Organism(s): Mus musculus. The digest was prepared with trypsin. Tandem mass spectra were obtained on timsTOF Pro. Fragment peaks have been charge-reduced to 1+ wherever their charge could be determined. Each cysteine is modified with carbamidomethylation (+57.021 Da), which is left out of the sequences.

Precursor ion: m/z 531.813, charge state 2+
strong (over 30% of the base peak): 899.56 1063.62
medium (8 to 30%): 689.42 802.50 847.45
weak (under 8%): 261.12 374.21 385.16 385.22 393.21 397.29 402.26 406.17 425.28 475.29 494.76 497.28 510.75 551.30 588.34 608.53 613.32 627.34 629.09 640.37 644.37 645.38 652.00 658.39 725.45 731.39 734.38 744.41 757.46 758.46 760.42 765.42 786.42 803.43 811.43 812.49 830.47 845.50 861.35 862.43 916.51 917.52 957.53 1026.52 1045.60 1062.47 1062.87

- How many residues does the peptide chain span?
  8 residues long.

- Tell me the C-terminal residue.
  K, that is, lysine.

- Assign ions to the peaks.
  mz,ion
475.29,y4
689.42,y5
802.50,y6
899.56,y7
261.12,b2
374.21,b3
588.34,b4
803.43,b6
916.51,b7
393.21,b6-H2O^2+
425.28,PIK[hydroxyisobutyryl] internal
640.37,PIK[hydroxyisobutyryl]QS internal

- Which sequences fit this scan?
  YPIK[hydroxyisobutyryl]QSLK (prob. 90%)

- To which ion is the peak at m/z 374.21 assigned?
  m/z 374.21 is assigned as b3, that is, the first 3 residues (YPI), charge 1+.

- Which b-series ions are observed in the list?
  b2, b3, b4, b6 and b7.